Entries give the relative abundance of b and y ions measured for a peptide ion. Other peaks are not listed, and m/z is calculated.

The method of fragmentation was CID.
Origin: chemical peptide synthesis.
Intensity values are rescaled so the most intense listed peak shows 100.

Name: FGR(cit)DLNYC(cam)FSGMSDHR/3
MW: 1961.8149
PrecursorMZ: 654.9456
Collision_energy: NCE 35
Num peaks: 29
205.097 2 b2
257.622 1 y4(2+)
312.178 5 y2
362.182 6 b3
395.169 5 y7(2+)
427.205 3 y3
434.203 3 b7(2+)
468.703 4 y8(2+)
477.209 3 b4
514.237 8 y4
548.719 10 y9(2+)
590.293 2 b5
630.250 19 y10(2+)
631.269 4 b10(2+)
645.277 7 y5
687.272 31 y11(2+)
702.299 7 y6
704.336 3 b6
743.814 24 y12(2+)
789.331 9 y7
801.327 100 y13(2+)
826.329 2 b14(2+)
867.400 2 b7
879.870 12 y14(2+)
894.859 2 b15(2+)
908.380 14 y15(2+)
936.399 7 y8
1027.430 1 b8
1096.430 2 y9

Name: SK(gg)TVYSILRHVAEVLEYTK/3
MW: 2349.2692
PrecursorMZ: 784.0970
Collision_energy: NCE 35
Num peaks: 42
248.160 2 y2
265.650 2 b4(2+)
270.637 6 y4(2+)
327.179 2 y5(2+)
330.177 16 b2
390.698 3 b6(2+)
411.224 16 y3
431.225 11 b3
441.234 5 y7(2+)
447.240 3 b7(2+)
503.782 3 b8(2+)
526.287 4 y9(2+)
530.293 7 b4
540.266 12 y4
581.833 7 b9(2+)
594.817 7 y10(2+)
650.362 24 b10(2+)
653.350 22 y5
672.867 16 y11(2+)
693.357 61 b5
699.896 100 b11(2+)
729.409 22 y12(2+)
735.415 23 b12(2+)
752.419 21 y6
799.936 13 b13(2+)
829.467 38 y14(2+)
849.470 17 b14(2+)
881.461 15 y7
893.473 5 b7
906.012 19 b15(2+)
910.999 39 y15(2+)
952.499 74 y8
960.533 66 y16(2+)
970.534 18 b16(2+)
1006.557 8 b8
1011.057 98 y17(2+)
1051.567 22 y9
1102.589 12 b18(2+)
1132.126 3 y18(2+)
1162.658 3 b9
1188.626 8 y10
1299.717 1 b10

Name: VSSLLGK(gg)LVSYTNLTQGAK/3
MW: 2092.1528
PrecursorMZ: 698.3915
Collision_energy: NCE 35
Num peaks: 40
218.150 1 y2
252.642 1 y5(2+)
275.171 6 y3
366.206 1 y7(2+)
387.224 4 b4
403.230 5 y4
416.730 5 y8(2+)
456.779 2 b8(2+)
498.261 18 y9(2+)
500.308 22 b5
504.278 21 y5
506.313 5 b9(2+)
541.777 15 y10(2+)
549.830 11 b10(2+)
557.329 4 b6
591.312 15 y11(2+)
617.362 13 y6
647.854 9 y12(2+)
681.885 15 b12(2+)
731.405 21 y7
738.906 3 b13(2+)
768.923 6 y13(2+)
795.448 10 b14(2+)
797.433 100 y14(2+)
799.467 8 b7
832.452 21 y8
845.972 4 b15(2+)
853.975 29 y15(2+)
910.002 4 b16(2+)
910.517 15 y16(2+)
912.551 13 b8
938.512 3 b17(2+)
954.033 44 y17(2+)
974.031 23 b18(2+)
995.516 13 y9
997.549 9 y18(2+)
1011.620 11 b9
1082.548 20 y10
1098.652 8 b10
1181.616 2 y11

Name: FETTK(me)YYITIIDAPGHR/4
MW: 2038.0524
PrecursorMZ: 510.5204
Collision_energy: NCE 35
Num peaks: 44
175.119 2 y1
185.103 1 y3(2+)
233.630 22 y4(2+)
269.148 29 y5(2+)
277.118 16 b2
293.500 1 y8(3+)
311.166 3 b5(2+)
312.178 2 y2
326.662 3 y6(2+)
327.182 6 y9(3+)
364.877 2 y10(3+)
369.199 6 y3
378.166 4 b3
383.204 19 y7(2+)
392.697 4 b6(2+)
439.746 13 y8(2+)
466.252 27 y4
473.586 2 y12(3+)
474.229 7 b7(2+)
479.214 3 b4
490.270 43 y9(2+)
530.771 7 b8(2+)
537.289 7 y5
546.812 13 y10(2+)
554.638 4 y14(3+)
581.295 7 b9(2+)
588.321 100 y15(3+)
621.324 3 b5
622.321 2 b16(3+)
628.343 25 y11(2+)
631.335 13 y16(3+)
637.837 9 b10(2+)
652.316 12 y6
694.379 3 b11(2+)
709.875 3 y12(2+)
751.893 15 b12(2+)
765.400 4 y7
780.930 2 y13(2+)
784.388 3 b6
787.411 2 b13(2+)
831.454 1 y14(2+)
947.451 3 b7
1060.535 3 b8
1161.583 2 b9

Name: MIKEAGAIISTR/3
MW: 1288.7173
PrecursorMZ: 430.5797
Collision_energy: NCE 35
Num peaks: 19
175.119 1 y1
238.645 29 y4(2+)
245.132 6 b2
276.167 9 y2
295.187 23 y5(2+)
351.186 13 b7(2+)
363.199 78 y3
373.227 2 b3
407.728 57 b8(2+)
464.270 19 b9(2+)
476.283 100 y4
507.786 8 b10(2+)
523.304 42 y10(2+)
573.307 2 b5
579.846 13 y11(2+)
589.367 10 y5
630.328 2 b6
701.365 56 b7
814.449 37 b8

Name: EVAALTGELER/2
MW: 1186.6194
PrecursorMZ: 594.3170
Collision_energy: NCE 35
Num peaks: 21
229.118 3 b2
300.155 2 b3
304.162 3 y2
371.193 4 b4
409.224 3 y7(2+)
417.246 7 y3
444.743 2 y8(2+)
480.261 3 y9(2+)
484.277 15 b5
529.796 22 y10(2+)
546.288 8 y4
585.324 100 b6
603.310 19 y5
642.346 3 b7
704.357 26 y6
771.388 2 b8
817.441 15 y7
884.472 1 b9
888.479 4 y8
959.516 7 y9
1013.515 1 b10

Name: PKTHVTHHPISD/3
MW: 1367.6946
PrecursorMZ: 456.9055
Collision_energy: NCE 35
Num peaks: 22
134.045 1 y1
221.077 20 y2
226.155 2 b2
282.169 8 b5(2+)
332.692 3 b6(2+)
401.222 5 b7(2+)
403.693 4 y7(2+)
431.214 16 y4
464.262 1 b4
469.751 22 b8(2+)
518.278 6 b9(2+)
521.757 3 y9(2+)
563.330 5 b5
568.273 2 y5
572.281 13 y10(2+)
574.820 100 b10(2+)
618.336 15 b11(2+)
636.328 6 y11(2+)
705.331 1 y6
801.437 1 b7
806.379 2 y7
938.495 1 b8

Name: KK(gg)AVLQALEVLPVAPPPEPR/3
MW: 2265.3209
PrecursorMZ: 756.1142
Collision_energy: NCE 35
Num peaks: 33
272.172 5 y2
346.690 6 y6(2+)
382.208 1 y7(2+)
480.269 27 y9(2+)
483.808 1 b8(2+)
498.267 2 y4
536.811 3 y10(2+)
541.346 2 b4
548.330 5 b9(2+)
595.320 5 y5
597.864 20 b10(2+)
654.430 100 b5
692.373 67 y6
702.932 6 b12(2+)
707.409 2 y13(2+)
763.410 7 y7
782.488 1 b6
787.985 55 b14(2+)
806.956 1 y15(2+)
836.511 3 b15(2+)
853.525 1 b7
862.478 2 y8
863.499 2 y16(2+)
885.038 1 b16(2+)
913.033 1 y17(2+)
959.531 65 y9
966.609 1 b8
998.086 21 b18(2+)
1069.620 2 y19(2+)
1072.615 3 y10
1194.720 1 b10
1307.805 9 b11
1574.963 1 b14

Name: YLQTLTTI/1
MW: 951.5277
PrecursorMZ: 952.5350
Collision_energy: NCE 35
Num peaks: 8
277.155 3 b2
405.213 15 b3
506.261 20 b4
548.329 11 y5
619.345 100 b5
676.388 17 y6
720.393 83 b6
821.440 97 b7